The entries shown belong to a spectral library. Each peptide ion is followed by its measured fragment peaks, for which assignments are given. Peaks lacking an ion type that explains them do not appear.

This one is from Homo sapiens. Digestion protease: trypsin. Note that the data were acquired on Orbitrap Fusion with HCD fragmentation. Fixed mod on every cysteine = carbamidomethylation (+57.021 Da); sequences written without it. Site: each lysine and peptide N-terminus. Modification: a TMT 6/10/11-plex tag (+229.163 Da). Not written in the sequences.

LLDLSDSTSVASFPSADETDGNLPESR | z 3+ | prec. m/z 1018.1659
120.080;81.20 <Imm-F>
157.096;11.00 <internal-PS-CO>
167.081;12.10 <internal-PS-H2O>
175.119;22.60 <y(1)>
185.092;13.57 <internal-PS>
187.107;11.38 <internal-SV>
203.066;12.24 <internal-SD>
230.170;58.50 <whole tag>
262.150;39.89 <y(2)>
343.256;18.07 <b(1)>
371.157;20.52 <internal-PSAD>
456.337;13.18 <b(2)>
471.219;19.76 <y(4)-NH3>
488.245;70.12 <y(4)>
571.365;64.16 <b(3)>
601.336;13.23 <y(5)>
684.450;51.27 <b(4)>
771.484;32.57 <b(5)>
772.389;96.78 <y(7)>
886.508;77.39 <b(6)>
955.536;12.59 <b(7)-H2O>
973.543;30.10 <b(7)>
988.468;22.44 <y(9)>
1056.583;15.60 <b(8)-H2O>
1074.588;16.35 <b(8)>
1117.515;34.77 <y(10)>
1143.605;67.48 <b(9)-H2O>
1161.616;40.45 <b(9)>
1242.667;11.54 <b(10)-H2O>
1303.567;13.79 <y(12)>
1331.714;15.28 <b(11)>
1390.595;17.77 <y(13)>
1400.748;27.61 <b(12)-H2O>
1418.749;10.81 <b(12)>
1470.651;11.62 <y(14)-NH3>
1487.659;100.00 <y(14)>
Confidence: 99%

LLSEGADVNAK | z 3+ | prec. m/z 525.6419
158.092;5.96 <internal-NA-CO>
186.089;3.80 <internal-NA>
187.071;8.50 <internal-EG>
199.071;4.86 <internal-SE-H2O>
214.117;3.90 <internal-VN>
217.082;4.19 <internal-SE>
230.170;49.46 <whole tag>
244.092;8.59 <internal-GAD>
274.103;3.40 <internal-SEG>
315.259;12.13 <a(1)>
343.253;37.84 <b(1)>
376.275;69.73 <y(1)>
428.343;2.98 <a(2)>
447.312;69.43 <y(2)>
456.337;35.74 <b(2)>
543.368;31.35 <b(3)>
544.322;32.20 <y(3)-NH3>
561.354;79.49 <y(3)>
643.398;5.08 <y(4)-NH3>
654.403;6.01 <b(4)-H2O>
660.423;6.90 <y(4)>
672.410;26.12 <b(4)>
711.418;6.70 <b(5)-H2O>
729.432;57.57 <b(5)>
772.471;6.89 <a(6)>
775.453;5.09 <y(5)>
800.470;14.12 <b(6)>
915.496;100.00 <b(7)>
Confidence: 99%

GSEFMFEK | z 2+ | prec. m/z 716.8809
120.080;9.05 <Imm-F>
230.169;100.00 <whole tag>
259.196;4.02 <a(1)>
287.191;10.21 <b(1)>
346.227;6.73 <a(2)>
374.222;6.47 <b(2)>
376.275;51.44 <y(1)>
475.271;13.16 <a(3)>
487.304;10.06 <y(2)-H2O>
503.264;28.08 <b(3)>
505.320;14.83 <y(2)>
622.334;12.02 <a(4)>
650.333;26.54 <b(4)>
652.380;19.49 <y(3)>
753.382;12.87 <a(5)>
781.373;27.15 <b(5)>
783.422;10.66 <y(4)>
900.440;7.77 <a(6)>
928.439;13.91 <b(6)>
1029.493;4.13 <a(7)>
1057.478;12.82 <b(7)>
Confidence: 99%

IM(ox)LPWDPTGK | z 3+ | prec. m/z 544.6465
159.091;8.33 <Imm-W>
171.112;18.90 <internal-PT-CO>
199.108;7.75 <internal-PT>
230.170;45.58 <whole tag>
256.143;16.96 <internal-PW-CO>
284.139;13.87 <internal-PW>
302.114;4.51 <internal-WD>
315.258;20.21 <a(1)>
316.202;28.64 <y(4) 2+>
343.254;42.43 <b(1)>
376.276;24.28 <y(1)>
399.167;40.72 <internal-PWD>
426.291;43.07 <b(2)-CH4SO>
433.297;95.80 <y(2)>
490.289;98.05 <b(2)>
516.333;13.43 <y(3)-H2O>
534.344;100.00 <y(3)>
539.377;28.03 <b(3)-CH4SO>
575.377;43.51 <a(3)>
603.372;84.03 <b(3)>
613.385;16.86 <y(4)-H2O>
631.396;86.67 <y(4)>
746.427;8.78 <y(5)>
937.531;21.41 <b(6)-CH4SO>
Confidence: 99%